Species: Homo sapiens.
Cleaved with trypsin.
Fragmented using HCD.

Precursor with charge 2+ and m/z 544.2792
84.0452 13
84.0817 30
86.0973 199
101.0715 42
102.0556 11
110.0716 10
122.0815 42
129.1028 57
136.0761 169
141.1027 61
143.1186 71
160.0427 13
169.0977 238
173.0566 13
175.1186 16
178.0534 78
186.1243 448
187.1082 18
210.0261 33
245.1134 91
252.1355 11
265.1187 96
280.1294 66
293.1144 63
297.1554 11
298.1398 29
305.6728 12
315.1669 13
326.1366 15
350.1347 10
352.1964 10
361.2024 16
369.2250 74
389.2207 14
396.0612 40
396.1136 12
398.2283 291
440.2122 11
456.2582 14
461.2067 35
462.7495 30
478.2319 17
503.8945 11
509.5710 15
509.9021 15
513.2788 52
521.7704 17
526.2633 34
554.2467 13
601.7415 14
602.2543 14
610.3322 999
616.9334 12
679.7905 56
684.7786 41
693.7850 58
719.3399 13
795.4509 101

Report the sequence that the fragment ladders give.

The uncharged mass of the precursor at m/z 544.2792 (2+) is 1086.544 Da.

Start at 19.018 (water plus a proton) and follow the y series from the C-terminus:
y1 175.1186: +156.1008 = R
y3 369.2250: +194.1064 = possibly P + P
y4 456.2582: +87.0332 = S
y5 513.2788: +57.0206 = G
y6 610.3322: +97.0534 = P
y7 795.4509: +185.1187 = K(+57.02)
Subtracting the last y ion from MH+: 292.10 = a gap consistent with E + Y

b-ion ladder, read starting at the N-terminus, from a single proton (1.007):
b2 293.1144: +292.1071 = a gap consistent with E + Y
b3 478.2319: +185.1175 = K(+57.02)
b? 719.3399: +241.1080 = unidentified residues
MH+ - H2O - last b ion: 350.20 = unidentified residues

Combined: <292.1071>K(+57.02)PGS<194.1064>R. These steps give only the mass of each gap.

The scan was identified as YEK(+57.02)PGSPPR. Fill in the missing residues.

The gap of 292.1071 is YE, calculated 292.106.
The gap of 194.1064 is PP, calculated 194.106.
Peptide mass: 1086.546 Da (calculated).

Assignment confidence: 0.90
Matched peaks:
y1: 175.1186
y3: 369.2250
y4: 456.2582
y5: 513.2788
y6: 610.3322
y6²⁺: 305.6728
y7: 795.4509
y7²⁺: 398.2283
y8²⁺: 462.7495
b2: 293.1144
b3: 478.2319
b6: 719.3399
y3-NH3: 352.1964
y6-NH3²⁺: 297.1554
y7-H2O²⁺: 389.2207
b3-NH3: 461.2067
a2: 265.1187
internal EK(+57.02): 315.1669
Imm-E-H2O: 84.0452
Imm-E: 102.0556
Imm-Y: 136.0761